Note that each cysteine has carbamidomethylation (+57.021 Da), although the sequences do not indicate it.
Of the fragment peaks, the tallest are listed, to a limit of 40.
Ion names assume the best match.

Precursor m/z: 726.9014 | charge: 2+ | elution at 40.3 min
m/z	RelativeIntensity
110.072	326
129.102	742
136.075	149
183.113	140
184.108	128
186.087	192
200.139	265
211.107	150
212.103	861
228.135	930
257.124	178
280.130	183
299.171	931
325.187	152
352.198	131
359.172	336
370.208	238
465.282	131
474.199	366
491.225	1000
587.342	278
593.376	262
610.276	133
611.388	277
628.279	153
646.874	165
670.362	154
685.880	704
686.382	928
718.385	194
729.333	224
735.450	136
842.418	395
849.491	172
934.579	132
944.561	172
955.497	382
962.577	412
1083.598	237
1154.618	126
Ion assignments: imm H (110.072); PN-CO internal (184.108); NA internal (186.087); a2 (200.139); b2-NH3 (211.107); PN internal (212.103); b2 (228.135); NAA internal (257.124); y2 (280.130); b3 (299.171); b4-H2O (352.198); PNF internal (359.172); b4 (370.208); IITH internal (465.282); y4-NH3 (474.199); y4 (491.225); b11^2 (587.342); b6-H2O (593.376); b6 (611.388); y5 (628.279); y12^2 (670.362); prec-NH3^2 (718.385); y6 (729.333); y7 (842.418); a9 (934.579); b9-H2O (944.561); y8 (955.497); b9 (962.577); y9 (1083.598); y10 (1154.618)
Rank 1: INAAKIITHPNFN (very strong)
PTMs: none
Mass error: -0.2 ppm
Explained intensity: 74%
From protein: Trypsin (P00761)
Residues: 73-85
Neutral mass: 1451.788 Da
Specificity: one end was not made by the enzyme
Residues the ladder does not order: P10-N11, F12-N13

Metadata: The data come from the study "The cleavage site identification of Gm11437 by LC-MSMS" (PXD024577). The sample derives from Mus musculus. Sample conditions: strain: Sf9 cells; material: purified protein from culture medium (gel band); genotype: expression of mouse Gm11437-FLAG-His; extract: in-gel digestion. Digestion enzyme: chymotrypsin. For these measurements the instrument was Q Exactive.